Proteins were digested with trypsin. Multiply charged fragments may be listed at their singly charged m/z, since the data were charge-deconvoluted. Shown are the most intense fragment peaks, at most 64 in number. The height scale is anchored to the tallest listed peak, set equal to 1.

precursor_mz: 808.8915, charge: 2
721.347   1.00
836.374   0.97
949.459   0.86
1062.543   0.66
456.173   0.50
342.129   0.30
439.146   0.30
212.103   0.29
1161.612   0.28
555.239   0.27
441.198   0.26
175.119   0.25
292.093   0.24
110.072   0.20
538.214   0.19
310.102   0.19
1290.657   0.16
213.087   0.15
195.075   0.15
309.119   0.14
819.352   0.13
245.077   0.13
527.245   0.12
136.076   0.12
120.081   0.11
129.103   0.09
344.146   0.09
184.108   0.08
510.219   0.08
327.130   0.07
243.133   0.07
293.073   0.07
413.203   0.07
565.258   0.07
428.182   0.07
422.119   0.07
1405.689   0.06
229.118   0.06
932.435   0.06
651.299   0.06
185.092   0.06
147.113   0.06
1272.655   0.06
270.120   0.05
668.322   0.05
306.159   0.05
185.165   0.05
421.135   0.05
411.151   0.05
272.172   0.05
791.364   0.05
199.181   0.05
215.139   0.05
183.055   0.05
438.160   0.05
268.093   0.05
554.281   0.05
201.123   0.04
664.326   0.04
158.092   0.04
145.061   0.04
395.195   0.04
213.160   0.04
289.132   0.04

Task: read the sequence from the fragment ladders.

Precursor (2+) at m/z 808.8915: neutral mass 1615.768 Da.

y ladder (C-terminus first), start = water + proton (19.018):
y1 175.119: +156.101 = R
y2 306.159: +131.040 = M
y4 565.258: +259.099 = a gap consistent with C(+57.02) + V, or M + Q
y5 664.326: +99.068 = V
y6 721.347: +57.021 = G
y7 836.374: +115.027 = tentatively D
y8 949.459: +113.085 = L/I
y9 1062.543: +113.084 = L/I
y10 1161.612: +99.069 = V
y11 1290.657: +129.045 = E
y12 1405.689: +115.032 = D
Last y ion to MH+: 211.09 = a gap consistent with N + P

b series, read from the N-terminus, beginning at a proton (1.007):
b2 212.103: +211.096 = a gap consistent with N + P
b3 327.130: +115.027 = D
b4 456.173: +129.043 = E
b5 555.239: +99.066 = V
b6 668.322: +113.083 = L/I

Partial sequence: [gap 211.096]DEVLL[gap 115.027]GV[gap 259.099]MR. L = Leu or Ile.

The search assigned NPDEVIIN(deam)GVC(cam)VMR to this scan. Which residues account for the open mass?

211.096: NP, 211.096 by calculation
115.027: N(deam), 115.027 by calculation
259.099: C(cam)V, 259.099 by calculation
Whole peptide: calculated 1615.770 Da, measured 1615.768.

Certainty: very strong
Ion assignments: 158.092 y1-NH3 | 175.119 y1 | 184.108 a2 | 185.092 internal-PD-CO | 185.165 internal-VI-CO | 195.075 b2-NH3 | 201.123 internal-EV-CO | 212.103 b2 | 213.087 internal-PD | 213.160 internal-VI | 229.118 internal-EV | 245.077 internal-DE | 289.132 y2-NH3 | 306.159 y2 | 309.119 b3-H2O | 310.102 b3-NH3 | 327.130 b3 | 342.129 internal-PDE | 344.146 internal-DEV | 438.160 b4-H2O | 439.146 b4-NH3 | 441.198 internal-PDEV | 456.173 b4 | 527.245 a5 | 538.214 b5-NH3 | 554.281 internal-PDEVI | 555.239 b5 | 565.258 y4 | 651.299 b6-NH3 | 664.326 y5 | 668.322 b6 | 721.347 y6 | 819.352 y7-NH3 | 836.374 y7 | 932.435 y8-NH3 | 949.459 y8 | 1062.543 y9 | 1161.612 y10 | 1272.655 y11-H2O | 1290.657 y11 | 1405.689 y12